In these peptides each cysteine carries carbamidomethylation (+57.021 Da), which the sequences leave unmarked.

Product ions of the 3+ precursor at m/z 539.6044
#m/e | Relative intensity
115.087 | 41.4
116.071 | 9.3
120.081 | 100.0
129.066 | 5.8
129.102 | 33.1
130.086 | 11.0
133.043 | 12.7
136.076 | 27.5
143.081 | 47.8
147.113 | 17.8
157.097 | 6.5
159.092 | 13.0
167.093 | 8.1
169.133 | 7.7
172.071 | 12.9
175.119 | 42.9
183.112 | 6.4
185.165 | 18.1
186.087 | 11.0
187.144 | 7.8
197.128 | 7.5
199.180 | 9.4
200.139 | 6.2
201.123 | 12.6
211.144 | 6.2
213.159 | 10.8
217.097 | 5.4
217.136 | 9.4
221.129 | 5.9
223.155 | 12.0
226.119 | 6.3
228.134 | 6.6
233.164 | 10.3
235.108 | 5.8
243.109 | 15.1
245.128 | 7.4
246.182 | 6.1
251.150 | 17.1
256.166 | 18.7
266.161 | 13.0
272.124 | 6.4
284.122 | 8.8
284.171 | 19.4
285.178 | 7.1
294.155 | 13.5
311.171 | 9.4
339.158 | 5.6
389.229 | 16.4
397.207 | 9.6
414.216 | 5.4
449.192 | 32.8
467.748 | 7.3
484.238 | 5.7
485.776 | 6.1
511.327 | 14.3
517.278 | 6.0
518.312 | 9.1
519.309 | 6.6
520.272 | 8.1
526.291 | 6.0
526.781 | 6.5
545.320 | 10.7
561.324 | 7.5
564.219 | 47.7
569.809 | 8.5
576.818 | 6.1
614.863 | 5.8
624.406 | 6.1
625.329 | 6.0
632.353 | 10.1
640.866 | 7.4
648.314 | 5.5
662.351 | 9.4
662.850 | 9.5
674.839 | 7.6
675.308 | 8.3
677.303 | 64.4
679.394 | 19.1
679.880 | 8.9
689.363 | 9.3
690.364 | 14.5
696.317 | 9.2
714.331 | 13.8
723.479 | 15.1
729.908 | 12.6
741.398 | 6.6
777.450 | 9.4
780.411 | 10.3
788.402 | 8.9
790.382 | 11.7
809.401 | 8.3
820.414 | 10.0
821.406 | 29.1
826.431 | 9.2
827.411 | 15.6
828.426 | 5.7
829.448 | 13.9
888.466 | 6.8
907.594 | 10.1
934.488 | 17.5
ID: SPGEITELILDNCR
ID confidence: 99%
Chemical formula: C67H113N19O25S; Calculated mass: 1615.7876 Da; Mass error: +2.3 ppm; Intensity explained: 21%; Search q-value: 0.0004; Protein match: Acidic leucine-rich nuclear phosphoprotein 32 family member A (NEMVEDRAFT_v1g104042, A7S469); Species: Nematostella vectensis; Order not fixed by the main ion series: S1-I5, T6-E7, N12-C13
Fragment assignments:
* 133.043 = Imm-C(cam)
* 157.097 = a2
* 175.119 = y1
* 339.158 = y5++
* 449.192 = y3
* 484.238 = b5
* 564.219 = y4
* 677.303 = y5
* 696.317 = b7-H2O
* 714.331 = b7
* 790.382 = y6
* 809.401 = b8-H2O
* 827.411 = b8

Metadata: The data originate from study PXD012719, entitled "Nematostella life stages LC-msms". Taxon: Nematostella vectensis. Proteins were digested with trypsin. Spectra from Q Exactive, fragmentation method HCD.